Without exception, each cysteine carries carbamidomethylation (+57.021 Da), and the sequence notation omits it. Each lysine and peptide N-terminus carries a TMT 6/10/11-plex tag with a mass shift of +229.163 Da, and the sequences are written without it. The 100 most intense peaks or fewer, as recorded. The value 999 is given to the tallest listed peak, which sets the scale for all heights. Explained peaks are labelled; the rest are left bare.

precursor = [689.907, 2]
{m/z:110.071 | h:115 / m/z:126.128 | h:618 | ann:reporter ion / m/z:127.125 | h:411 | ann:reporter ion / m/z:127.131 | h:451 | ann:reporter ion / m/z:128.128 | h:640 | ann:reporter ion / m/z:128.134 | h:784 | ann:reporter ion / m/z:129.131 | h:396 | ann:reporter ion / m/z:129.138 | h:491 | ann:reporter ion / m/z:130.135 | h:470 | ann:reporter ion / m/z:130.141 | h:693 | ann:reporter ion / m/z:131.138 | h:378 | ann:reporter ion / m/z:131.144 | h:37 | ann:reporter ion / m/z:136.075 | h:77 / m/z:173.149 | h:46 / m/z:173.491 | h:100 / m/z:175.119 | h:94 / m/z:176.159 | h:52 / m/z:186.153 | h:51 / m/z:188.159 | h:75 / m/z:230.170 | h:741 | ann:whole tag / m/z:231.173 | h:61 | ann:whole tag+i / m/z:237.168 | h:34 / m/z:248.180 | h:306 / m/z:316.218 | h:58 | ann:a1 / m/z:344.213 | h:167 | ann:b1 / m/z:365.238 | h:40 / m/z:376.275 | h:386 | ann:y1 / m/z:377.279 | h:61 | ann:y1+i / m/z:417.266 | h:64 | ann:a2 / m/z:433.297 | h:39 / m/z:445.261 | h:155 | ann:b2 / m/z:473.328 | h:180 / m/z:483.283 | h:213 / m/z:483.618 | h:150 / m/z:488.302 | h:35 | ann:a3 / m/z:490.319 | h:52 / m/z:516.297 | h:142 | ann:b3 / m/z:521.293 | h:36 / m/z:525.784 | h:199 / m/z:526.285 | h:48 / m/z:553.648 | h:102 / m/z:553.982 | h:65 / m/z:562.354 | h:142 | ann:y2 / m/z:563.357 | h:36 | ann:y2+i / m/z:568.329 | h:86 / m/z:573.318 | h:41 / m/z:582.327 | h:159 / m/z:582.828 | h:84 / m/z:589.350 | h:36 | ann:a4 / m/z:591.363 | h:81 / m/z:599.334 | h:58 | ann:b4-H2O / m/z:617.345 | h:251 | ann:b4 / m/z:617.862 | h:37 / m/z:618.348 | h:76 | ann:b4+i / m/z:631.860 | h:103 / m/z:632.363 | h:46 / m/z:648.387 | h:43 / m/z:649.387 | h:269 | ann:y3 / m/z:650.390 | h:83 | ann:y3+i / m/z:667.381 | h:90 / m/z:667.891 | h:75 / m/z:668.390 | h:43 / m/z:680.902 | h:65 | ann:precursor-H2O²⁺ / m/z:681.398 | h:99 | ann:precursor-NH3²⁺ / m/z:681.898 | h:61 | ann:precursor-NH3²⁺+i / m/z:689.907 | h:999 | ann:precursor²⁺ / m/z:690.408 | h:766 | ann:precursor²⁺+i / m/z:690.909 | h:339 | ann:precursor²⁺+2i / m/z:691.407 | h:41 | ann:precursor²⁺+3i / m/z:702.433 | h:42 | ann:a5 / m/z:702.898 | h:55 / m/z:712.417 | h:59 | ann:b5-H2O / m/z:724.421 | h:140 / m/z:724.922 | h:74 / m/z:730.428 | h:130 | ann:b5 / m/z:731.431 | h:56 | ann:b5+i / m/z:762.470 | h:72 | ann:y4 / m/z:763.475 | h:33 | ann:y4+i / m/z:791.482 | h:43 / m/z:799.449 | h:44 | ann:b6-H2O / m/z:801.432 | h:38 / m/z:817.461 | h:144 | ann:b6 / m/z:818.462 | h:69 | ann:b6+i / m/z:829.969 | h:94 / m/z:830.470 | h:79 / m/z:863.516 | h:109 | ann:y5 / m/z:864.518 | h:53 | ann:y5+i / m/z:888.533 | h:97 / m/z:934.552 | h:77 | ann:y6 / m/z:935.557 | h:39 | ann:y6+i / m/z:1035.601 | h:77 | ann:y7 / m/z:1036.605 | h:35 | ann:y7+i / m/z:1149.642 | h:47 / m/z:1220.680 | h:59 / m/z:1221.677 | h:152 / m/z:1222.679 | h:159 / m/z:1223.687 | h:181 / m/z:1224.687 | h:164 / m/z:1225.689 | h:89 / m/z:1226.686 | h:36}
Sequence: NTATISWK - high
Explained intensity: 72% | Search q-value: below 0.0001 | Neutral mass: 1377.799 Da

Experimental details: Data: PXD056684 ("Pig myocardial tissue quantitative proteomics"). The sample comes from Sus scrofa domesticus. Proteolytic enzyme: trypsin. The measurements used Orbitrap Fusion as the mass spectrometer and HCD for fragmentation.